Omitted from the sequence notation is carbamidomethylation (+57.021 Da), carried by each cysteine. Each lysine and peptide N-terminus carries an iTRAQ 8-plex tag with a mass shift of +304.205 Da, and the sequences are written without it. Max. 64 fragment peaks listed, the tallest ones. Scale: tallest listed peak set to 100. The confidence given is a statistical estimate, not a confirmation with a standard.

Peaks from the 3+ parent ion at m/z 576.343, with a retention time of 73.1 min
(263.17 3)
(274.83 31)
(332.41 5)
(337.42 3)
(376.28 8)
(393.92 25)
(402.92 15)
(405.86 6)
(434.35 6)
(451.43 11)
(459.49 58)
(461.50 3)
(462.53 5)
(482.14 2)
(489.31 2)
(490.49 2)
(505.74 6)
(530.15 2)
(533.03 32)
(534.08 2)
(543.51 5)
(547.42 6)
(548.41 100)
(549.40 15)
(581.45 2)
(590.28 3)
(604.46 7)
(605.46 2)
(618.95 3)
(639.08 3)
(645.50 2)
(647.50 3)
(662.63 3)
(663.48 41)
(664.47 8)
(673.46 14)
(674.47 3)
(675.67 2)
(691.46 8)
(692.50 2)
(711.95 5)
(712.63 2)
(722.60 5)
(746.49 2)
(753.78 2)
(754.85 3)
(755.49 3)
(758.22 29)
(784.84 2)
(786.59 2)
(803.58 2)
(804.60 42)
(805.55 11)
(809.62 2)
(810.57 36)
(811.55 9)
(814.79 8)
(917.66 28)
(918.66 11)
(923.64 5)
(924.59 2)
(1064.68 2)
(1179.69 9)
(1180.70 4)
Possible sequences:
1) EVASLLFDPK (0.99)
PTMs: only the fixed ones
Chemical formula: C66[13C]14H131N17[15N]2O22
Calculated mass: 1726.0126 Da
Share of listed intensity explained: 80%
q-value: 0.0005
Source protein: HEAT repeat-containing protein 1 (Heatr1, M0R3U0)
Residues: 25-34
Observed mass: 1726.007 Da
Identified fragments:
- 274.83: y2++
- 332.41: y3++
- 393.92: b5-H2O++
- 402.92: b5++
- 405.86: y4++
- 451.43: y1
- 459.49: b6++
- 462.53: y5++
- 533.03: b7++
- 548.41: y2
- 549.40: y2 M+1
- 604.46: b3
- 605.46: b3 M+1
- 647.50: y9++
- 663.48: y3
- 664.47: y3 M+1
- 673.46: b4-H2O
- 674.47: b4-H2O M+1
- 691.46: b4
- 692.50: b4 M+1
- 804.60: b5
- 805.55: b5 M+1
- 810.57: y4
- 811.55: y4 M+1
- 917.66: b6
- 918.66: b6 M+1
- 923.64: y5
- 924.59: y5 M+1
- 1064.68: b7
- 1179.69: b8
- 1180.70: b8 M+1

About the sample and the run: Organism(s): Rattus rattus. Sample conditions: material: INS-1E insulinoma cells; strain: INS-1E. Proteins were digested with trypsin. Data were collected with CID fragmentation on LTQ Orbitrap Velos. Fragments were measured at unit resolution, so match them within 0.5 m/z.